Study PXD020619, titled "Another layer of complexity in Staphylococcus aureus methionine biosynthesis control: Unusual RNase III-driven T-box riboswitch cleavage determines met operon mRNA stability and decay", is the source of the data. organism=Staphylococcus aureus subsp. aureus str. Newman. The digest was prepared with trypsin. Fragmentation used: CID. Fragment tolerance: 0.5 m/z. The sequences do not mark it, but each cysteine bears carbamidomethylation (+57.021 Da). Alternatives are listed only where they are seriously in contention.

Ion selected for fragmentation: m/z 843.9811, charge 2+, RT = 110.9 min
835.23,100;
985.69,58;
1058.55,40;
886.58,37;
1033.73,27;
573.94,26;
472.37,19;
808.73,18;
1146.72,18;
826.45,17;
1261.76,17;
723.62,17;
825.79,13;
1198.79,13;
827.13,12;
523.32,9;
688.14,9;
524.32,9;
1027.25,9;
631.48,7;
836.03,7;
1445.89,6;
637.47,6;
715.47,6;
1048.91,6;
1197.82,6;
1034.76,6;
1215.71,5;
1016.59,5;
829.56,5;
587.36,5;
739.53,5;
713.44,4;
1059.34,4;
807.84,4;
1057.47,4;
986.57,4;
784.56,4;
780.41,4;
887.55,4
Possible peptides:
1) QLAIDLFGNKDALIR	99%
PTMs: none
Elemental formula: C76H127N21O22
Calculated monoisotopic mass: 1685.9465 Da
Mass error: +0.7 ppm
Matched intensity: 62%
Protein's organism: Staphylococcus aureus
Fragment ions:
ion	m/z
y4	472.37
b5-H2O	523.32
y10^2	573.94
y5	587.36
y11^2	631.48
b6-NH3	637.47
y12^2	688.14
y6	715.47
y13^2	723.62
b7-NH3	784.56
y7	829.56
p-H2O^2	835.23
y8	886.58
y8+i	887.55
y9-NH3	1016.59
y9	1033.73
y9+i	1034.76
y10	1146.72
b11-H2O	1197.82
b11-NH3	1198.79
b11	1215.71
y11	1261.76
y13	1445.89